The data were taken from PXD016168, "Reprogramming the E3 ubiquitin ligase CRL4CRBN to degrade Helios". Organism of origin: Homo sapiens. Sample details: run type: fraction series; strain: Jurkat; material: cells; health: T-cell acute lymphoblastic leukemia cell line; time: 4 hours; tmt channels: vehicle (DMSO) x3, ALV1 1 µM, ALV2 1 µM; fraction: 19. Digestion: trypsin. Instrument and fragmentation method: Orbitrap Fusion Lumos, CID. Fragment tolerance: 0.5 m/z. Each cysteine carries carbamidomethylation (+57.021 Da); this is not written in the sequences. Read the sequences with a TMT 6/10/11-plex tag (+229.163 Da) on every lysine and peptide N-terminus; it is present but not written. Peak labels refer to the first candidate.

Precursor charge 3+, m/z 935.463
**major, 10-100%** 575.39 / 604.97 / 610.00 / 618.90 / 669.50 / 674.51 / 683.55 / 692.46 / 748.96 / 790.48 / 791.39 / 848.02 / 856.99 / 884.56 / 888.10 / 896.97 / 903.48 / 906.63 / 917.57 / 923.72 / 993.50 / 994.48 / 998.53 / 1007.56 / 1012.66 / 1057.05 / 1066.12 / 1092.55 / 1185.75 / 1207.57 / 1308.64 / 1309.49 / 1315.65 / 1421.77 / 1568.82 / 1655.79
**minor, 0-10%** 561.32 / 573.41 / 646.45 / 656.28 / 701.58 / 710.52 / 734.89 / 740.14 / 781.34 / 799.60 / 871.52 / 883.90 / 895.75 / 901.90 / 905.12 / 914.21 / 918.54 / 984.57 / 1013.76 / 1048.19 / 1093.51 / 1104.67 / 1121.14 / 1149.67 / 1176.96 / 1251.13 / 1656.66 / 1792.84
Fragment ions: 791.39 [y6]; 993.50 [y8]; 1092.55 [y9]; 1207.57 [y10]; 1308.64 [y11]; 1421.77 [y12]; 1568.82 [y13]; 1655.79 [y14]; 1792.84 [y15]; 896.97 [y15++]; 1066.12 [y18++]; 573.41 [b4]; 674.51 [b5]; 884.56 [b7]; 1012.66 [b8]; 1149.67 [b9]; 575.39 [b9++]; 618.90 [b10++]; 748.96 [b12++]; 799.60 [b13++]; 856.99 [b14++]; 906.63 [b15++]; 1007.56 [b17++]; 1121.14 [b19++]; 1185.75 [b20++]; 1315.65 [b22++]; 888.10 [y15-H2O++]; 610.00 [b10-H2O++]; 683.55 [b11-H2O++]; 740.14 [b12-H2O++]; 790.48 [b13-H2O++]; 848.02 [b14-H2O++]; 998.53 [b17-H2O++]; 1048.19 [b18-H2O++]; 984.57 [a8]; 692.46 [y5 or b11++]; 1057.05 [b18++ or y18-H2O++]; 994.48 [y8 13C]; 1013.76 [b8 13C]; 1093.51 [y9 13C]; 1309.49 [y11 13C]; 1656.66 [y14 13C]
Hits:
1. GAQSTPIQHSFLTDVSDVQEMER - 99%
PTMs: only the fixed ones
Molecular formula: C116[13C]4H191N32[15N]O42S
Explained intensity: 88%
Bonds covered: 15 of 22
Species: Homo sapiens
Observed mass: 2803.367 Da